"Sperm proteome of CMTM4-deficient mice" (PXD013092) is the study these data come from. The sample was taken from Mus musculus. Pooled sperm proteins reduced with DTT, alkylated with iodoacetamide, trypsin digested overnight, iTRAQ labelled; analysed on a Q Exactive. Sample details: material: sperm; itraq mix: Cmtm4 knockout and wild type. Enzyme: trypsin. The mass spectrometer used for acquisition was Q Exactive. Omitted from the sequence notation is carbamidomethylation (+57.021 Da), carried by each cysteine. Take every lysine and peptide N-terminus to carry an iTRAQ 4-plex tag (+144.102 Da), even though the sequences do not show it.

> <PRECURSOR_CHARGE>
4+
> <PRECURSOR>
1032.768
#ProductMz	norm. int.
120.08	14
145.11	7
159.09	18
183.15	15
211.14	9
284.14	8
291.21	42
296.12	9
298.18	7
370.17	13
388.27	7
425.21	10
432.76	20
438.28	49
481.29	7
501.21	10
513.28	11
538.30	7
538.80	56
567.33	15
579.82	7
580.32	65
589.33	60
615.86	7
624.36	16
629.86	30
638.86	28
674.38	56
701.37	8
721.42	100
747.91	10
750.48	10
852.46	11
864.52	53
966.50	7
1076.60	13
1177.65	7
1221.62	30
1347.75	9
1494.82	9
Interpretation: KIGYNPDTVAFVPISGWNGDNMLEPSANMPWFK, probable
Modifications: only the fixed ones; Matched intensity: 91%; Backbone bonds with an ion: 15 of 32; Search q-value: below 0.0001; Taxon: Mus musculus; Residues whose order the peaks leave open: K1-Y4, V12-E24, P25-A27
Fragment ions: {"120.08": "imm(F)", "145.11": "whole tag", "159.09": "imm(W)", "183.15": "internal PI-CO", "211.14": "internal PI", "284.14": "internal PW", "291.21": "y1", "298.18": "internal PIS", "370.17": "internal PSAN", "432.76": "b5²⁺", "438.28": "y2", "481.29": "b6²⁺", "501.21": "internal PSANM", "538.80": "b7²⁺", "580.32": "b8-H2O²⁺", "589.33": "b8²⁺", "624.36": "y3", "629.86": "b9-H2O²⁺", "638.86": "b9²⁺", "674.38": "b10²⁺", "721.42": "y4", "747.91": "b11²⁺", "750.48": "b4", "852.46": "y5", "864.52": "b5", "966.50": "y6", "1076.60": "b7", "1177.65": "b8", "1221.62": "y9", "1347.75": "b10", "1494.82": "b11"}